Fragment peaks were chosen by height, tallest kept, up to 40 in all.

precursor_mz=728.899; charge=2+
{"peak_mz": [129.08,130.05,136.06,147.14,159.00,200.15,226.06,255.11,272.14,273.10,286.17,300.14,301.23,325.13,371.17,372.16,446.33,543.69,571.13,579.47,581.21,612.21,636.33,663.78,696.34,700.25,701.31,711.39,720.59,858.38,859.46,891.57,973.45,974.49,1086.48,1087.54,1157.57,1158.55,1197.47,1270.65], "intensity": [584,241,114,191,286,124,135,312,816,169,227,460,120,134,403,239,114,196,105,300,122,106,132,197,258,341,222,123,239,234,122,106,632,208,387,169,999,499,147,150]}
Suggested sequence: WLAIDANARGEIK, 99%
Modifications: none
Formula: C65H105N19O19
Share of listed intensity explained: 64%
Cleavages seen: 8 of 12
Precursor neutral mass: 1455.783 Da
Peak identities: 1157.57 is y11 | 272.14 is a2 | 973.45 is y9 | 129.08 is y1-H2O | 1158.55 is y11 isotope | 300.14 is b2 | 371.17 is b3 | 1086.48 is y10 | 579.47 is y11^2 | 858.38 is y8 | 974.49 is y9 isotope | 543.69 is y10^2 | 147.14 is y1 | 1087.54 is y10 isotope | 1270.65 is y12 | 1197.47 is b11 | 636.33 is y12^2 | 859.46 is y8 isotope | 581.21 is b5-H2O | 446.33 is y4

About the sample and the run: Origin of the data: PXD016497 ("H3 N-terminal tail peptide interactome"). Species: Xenopus laevis. Sample details: material: egg extract; extract: biotinylated H3.3 N-terminal tail peptide pull-down, streptavidin beads. Proteolytic enzyme: trypsin. The fragmentation method was HCD, and the measurements were made on Orbitrap Fusion. Fragment masses are of low resolution, good to about 0.5 m/z.